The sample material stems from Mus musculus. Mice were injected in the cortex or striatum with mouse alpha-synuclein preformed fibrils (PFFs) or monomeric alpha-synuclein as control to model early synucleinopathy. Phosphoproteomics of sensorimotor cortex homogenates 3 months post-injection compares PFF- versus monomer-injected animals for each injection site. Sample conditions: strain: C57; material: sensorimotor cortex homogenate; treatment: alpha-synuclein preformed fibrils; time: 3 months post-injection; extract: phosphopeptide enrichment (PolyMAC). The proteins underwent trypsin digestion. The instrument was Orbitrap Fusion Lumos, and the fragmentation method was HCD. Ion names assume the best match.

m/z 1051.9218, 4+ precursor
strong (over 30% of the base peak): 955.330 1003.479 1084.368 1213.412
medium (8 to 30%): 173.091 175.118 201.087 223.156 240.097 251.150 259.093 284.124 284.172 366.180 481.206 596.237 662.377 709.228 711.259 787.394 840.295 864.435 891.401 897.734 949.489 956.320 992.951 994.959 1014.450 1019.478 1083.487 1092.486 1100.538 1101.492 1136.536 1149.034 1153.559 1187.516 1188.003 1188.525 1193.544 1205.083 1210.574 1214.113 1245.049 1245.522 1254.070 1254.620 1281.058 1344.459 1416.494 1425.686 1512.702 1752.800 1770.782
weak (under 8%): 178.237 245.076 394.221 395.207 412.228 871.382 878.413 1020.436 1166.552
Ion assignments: y2 at 284.172 | y3 at 412.228 | y5 at 662.377 | y7 at 864.435 | y10 at 1153.559 | y11 at 1210.574 | y13 at 1425.686 | y14 at 1512.702 | y16 at 1770.782 | y20++ at 1101.492 | y22++ at 1187.516 | y23++ at 1245.049 | b3 at 366.180 | b4 at 481.206 | b5 at 596.237 | b6 at 711.259 | b7 at 840.295 | b8 at 955.330 | b9 at 1084.368 | b10 at 1213.412 | b11 at 1344.459 | y3-H2O at 394.221 | y3-NH3 at 395.207 | y10-NH3 at 1136.536 | y11-NH3 at 1193.544 | y16-H2O at 1752.800 | y20-H2O++ at 1092.486 | int. TA at 173.091 | int. AE at 201.087 | int. LH-CO at 223.156 | int. DE at 245.076 | int. LH at 251.150 | int. EE at 259.093
Best candidate: DLHDDDEDEEMAETADGDSMNVEESSQGSTTSDHLQHK (confidence 99%)
Theoretical neutral mass: 4203.6513 Da | Precursor mass error: +1.6 ppm | Share of listed intensity explained: 57% | Neutral mass: 4203.658 Da | Order not fixed by the main ion series: D1-H3, A12-A15, G17-D18, S19-V22, S26-Q27, S29-T31, S32-D33, H34-L35, H37-K38